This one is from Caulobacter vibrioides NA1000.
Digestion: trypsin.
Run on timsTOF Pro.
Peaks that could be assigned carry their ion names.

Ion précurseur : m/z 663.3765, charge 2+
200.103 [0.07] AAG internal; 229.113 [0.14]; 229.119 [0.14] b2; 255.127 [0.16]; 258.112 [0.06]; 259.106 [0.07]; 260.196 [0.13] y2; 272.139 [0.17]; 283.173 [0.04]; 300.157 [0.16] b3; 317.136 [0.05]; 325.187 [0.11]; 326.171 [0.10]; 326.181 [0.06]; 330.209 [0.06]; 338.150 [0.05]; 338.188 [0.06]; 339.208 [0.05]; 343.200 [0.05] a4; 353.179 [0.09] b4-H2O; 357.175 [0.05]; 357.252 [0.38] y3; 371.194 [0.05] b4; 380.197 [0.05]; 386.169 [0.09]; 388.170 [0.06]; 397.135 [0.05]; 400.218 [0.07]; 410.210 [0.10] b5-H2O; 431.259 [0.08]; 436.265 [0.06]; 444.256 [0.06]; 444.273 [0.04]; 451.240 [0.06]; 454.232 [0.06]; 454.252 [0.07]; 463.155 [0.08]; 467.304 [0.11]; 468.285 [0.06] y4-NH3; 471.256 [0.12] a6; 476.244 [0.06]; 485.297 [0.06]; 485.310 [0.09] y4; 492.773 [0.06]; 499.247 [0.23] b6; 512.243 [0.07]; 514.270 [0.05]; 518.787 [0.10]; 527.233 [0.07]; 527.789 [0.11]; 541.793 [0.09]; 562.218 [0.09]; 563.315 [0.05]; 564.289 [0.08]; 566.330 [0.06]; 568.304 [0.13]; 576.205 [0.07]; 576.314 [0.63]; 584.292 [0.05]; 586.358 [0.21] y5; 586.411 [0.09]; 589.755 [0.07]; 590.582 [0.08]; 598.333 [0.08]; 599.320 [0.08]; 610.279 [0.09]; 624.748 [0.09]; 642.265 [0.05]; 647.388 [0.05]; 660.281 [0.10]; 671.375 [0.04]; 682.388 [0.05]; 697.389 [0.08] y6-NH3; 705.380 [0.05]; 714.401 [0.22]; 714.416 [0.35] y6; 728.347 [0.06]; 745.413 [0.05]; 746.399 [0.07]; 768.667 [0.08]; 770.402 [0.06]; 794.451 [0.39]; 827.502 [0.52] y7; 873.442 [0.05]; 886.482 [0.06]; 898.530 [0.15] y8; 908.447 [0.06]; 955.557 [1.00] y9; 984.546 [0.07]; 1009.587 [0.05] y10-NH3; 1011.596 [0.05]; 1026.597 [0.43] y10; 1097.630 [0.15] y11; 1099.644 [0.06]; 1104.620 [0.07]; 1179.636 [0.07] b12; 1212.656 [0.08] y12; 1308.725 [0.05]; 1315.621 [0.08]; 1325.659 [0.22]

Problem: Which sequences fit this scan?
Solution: LDAAGAIQTQPIK
Confidence: 99%
Other candidates: none close

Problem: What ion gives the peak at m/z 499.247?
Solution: The m/z 499.247 peak is b6, meaning the first 6 residues (LDAAGA), charge 1+.

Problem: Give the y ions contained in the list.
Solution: y2, y3, y4, y5, y6, y7, y8, y9, y10, y11 and y12.